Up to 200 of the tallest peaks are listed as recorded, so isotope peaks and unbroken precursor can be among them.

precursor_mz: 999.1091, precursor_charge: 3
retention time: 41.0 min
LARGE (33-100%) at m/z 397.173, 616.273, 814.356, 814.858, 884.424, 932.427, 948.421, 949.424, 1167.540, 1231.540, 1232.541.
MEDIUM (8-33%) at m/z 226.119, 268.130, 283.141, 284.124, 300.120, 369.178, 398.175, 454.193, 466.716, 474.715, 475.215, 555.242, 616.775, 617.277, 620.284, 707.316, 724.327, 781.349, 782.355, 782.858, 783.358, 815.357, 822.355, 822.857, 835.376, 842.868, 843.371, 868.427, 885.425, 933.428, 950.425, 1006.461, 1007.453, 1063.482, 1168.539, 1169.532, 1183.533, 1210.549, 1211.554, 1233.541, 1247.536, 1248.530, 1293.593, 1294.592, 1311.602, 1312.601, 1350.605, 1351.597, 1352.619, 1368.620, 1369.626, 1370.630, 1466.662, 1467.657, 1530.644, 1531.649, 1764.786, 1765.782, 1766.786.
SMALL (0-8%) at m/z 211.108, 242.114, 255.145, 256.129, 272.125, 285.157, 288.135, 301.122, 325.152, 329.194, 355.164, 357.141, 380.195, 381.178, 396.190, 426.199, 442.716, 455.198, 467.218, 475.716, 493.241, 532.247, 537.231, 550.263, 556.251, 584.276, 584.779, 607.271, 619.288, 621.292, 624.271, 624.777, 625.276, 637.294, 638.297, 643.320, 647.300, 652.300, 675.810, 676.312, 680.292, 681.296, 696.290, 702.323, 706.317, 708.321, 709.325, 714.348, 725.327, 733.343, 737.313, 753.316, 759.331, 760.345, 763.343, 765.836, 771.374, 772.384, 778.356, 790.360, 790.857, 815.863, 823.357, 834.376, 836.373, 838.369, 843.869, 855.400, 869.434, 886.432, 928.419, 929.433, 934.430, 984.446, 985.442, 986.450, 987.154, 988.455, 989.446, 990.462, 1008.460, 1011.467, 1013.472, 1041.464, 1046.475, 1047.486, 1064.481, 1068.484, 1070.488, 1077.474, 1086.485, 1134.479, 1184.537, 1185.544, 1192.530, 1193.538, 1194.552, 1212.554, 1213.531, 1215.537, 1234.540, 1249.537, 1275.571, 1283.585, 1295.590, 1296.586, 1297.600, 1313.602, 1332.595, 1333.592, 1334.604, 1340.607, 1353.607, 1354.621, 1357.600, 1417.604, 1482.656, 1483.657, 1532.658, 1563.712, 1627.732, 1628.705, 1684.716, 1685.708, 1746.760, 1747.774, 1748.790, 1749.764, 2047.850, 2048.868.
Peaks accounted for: internal-PP(ox) = 211.108, internal-PQ = 226.119, internal-SGP = 242.114, y2-NH3 = 255.145, internal-TGP = 256.129, b3 = 268.130, internal-GPQ = 283.141, internal-P(ox)GE = 300.120, internal-P(ox)GE M+1 = 301.122, b4 = 325.152, y3 = 329.194, internal-GEP(ox)G = 357.141, internal-TGPP(ox) = 369.178, internal-P(ox)GPAG = 396.190, internal-PP(ox)GE = 397.173, internal-PP(ox)GE M+1 = 398.175, y10++ = 466.716, y10++ M+1 = 467.218, b6 = 493.241, b7-H2O = 532.247, b7 = 550.263, y13-CH4SO++ = 584.276, y13-CH4SO++ M+1 = 584.779, y13-H2O++ = 607.271, y13++ = 616.273, y13++ M+1 = 616.775, y13++ M+2 = 617.277, b8-H2O = 619.288, b8 = 637.294, b9-H2O = 706.317, b9 = 724.327, b9 M+1 = 725.327, b10-H2O = 763.343, y16++ = 765.836, b10 = 781.349, y17-CH4SO++ = 782.355, y17-CH4SO++ M+1 = 782.858, y17-CH4SO++ M+2 = 783.358, y17++ = 814.356, y17++ M+1 = 814.858, y17++ M+2 = 815.357, y17++ M+3 = 815.863, y18++ = 842.868, y18++ M+1 = 843.371, y18++ M+2 = 843.869, y10-CH4SO = 868.427, y10-CH4SO M+1 = 869.434, y10 = 932.427, y10 M+1 = 933.428, y10 M+2 = 934.430, b12-H2O = 988.455, b12 = 1006.461, b13 = 1063.482, b13 M+1 = 1064.481, y13-CH4SO = 1167.540, y13-CH4SO M+1 = 1168.539, b14-H2O = 1192.530, b14-H2O M+1 = 1193.538, b14-H2O M+2 = 1194.552, b14 = 1210.549, b14 M+1 = 1211.554, b14 M+2 = 1212.554, y13-H2O = 1213.531, y13 = 1231.540, y13 M+1 = 1232.541, y13 M+2 = 1233.541, y13 M+3 = 1234.540, b15-H2O = 1293.593, b15-H2O M+1 = 1294.592, b15-H2O M+2 = 1295.590, y14-CH4SO = 1296.586, y14-CH4SO M+1 = 1297.600, b15 = 1311.602, b15 M+1 = 1312.601, b15 M+2 = 1313.602, b16-H2O = 1350.605, b16-H2O M+1 = 1351.597, y15-CH4SO = 1353.607, y15-CH4SO M+1 = 1354.621, b16 = 1368.620, b16 M+1 = 1369.626, b16 M+2 = 1370.630, y15 = 1417.604, y16-CH4SO = 1466.662, y16-CH4SO M+1 = 1467.657, y16 = 1530.644, y16 M+1 = 1531.649, y16 M+2 = 1532.658, y17-CH4SO = 1563.712, y18 = 1684.716, y18 M+1 = 1685.708, b20-NH3 = 1747.774, b20-NH3 M+1 = 1748.790, b20 = 1764.786, b20 M+1 = 1765.782, b20 M+2 = 1766.786
Shortlist:
* GPP(ox)GPAGSSGPQGFTGPP(ox)GEP(ox)GEAGASGP(ox)M(ox)GPR, moderate, 70%
Neutral mass: 2994.305 Da

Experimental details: Sample conditions: material: bone; organism: Xiphias gladius (swordfish); extract: EDTA-decalcified, heat-gelatinized collagen, trypsin digest. Digestion: trypsin. Acquisition: HCD on Q Exactive.